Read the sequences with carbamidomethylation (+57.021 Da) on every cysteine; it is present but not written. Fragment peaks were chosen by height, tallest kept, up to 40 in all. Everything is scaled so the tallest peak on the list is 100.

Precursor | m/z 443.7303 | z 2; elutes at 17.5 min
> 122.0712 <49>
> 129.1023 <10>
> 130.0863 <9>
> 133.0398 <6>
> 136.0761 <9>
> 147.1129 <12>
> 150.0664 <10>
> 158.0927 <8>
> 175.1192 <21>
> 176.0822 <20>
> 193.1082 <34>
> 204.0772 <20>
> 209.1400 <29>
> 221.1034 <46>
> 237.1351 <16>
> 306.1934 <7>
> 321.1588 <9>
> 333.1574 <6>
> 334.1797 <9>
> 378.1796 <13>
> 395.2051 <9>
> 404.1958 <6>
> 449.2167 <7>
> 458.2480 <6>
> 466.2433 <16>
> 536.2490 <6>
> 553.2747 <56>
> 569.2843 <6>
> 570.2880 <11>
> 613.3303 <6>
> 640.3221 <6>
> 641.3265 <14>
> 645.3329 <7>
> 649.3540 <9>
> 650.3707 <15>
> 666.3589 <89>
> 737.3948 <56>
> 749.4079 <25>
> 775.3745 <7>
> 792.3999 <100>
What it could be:
1. HT(-h2o)LSSGFR, fairly high
Chemical formula: C39H59N13O11
Mass error: +0.4 ppm
Intensity explained: 36%
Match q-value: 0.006
From protein: Putative large ribosomal subunit protein eL32' (Rpl32-ps, P17932)
Organism: Mus musculus
Precursor neutral mass: 885.446 Da
Order not fixed by the main ion series: H1-T2, S5-F7
Ion assignments:
ion	m/z
y1-NH3	158.0927
y1	175.1192
a2	193.1082
b2	221.1034
a3	306.1934
y4-NH3	449.2167
y4	466.2433
y5-NH3	536.2490
y5	553.2747
y6	666.3589

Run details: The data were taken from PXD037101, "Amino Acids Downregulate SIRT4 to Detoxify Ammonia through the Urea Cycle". The sample was taken from Mus musculus. The sample: material: liver; extract: carbamyl-lysine peptide immunoenrichment. Proteolysis: trypsin. Data were collected with HCD fragmentation on Orbitrap Fusion Lumos.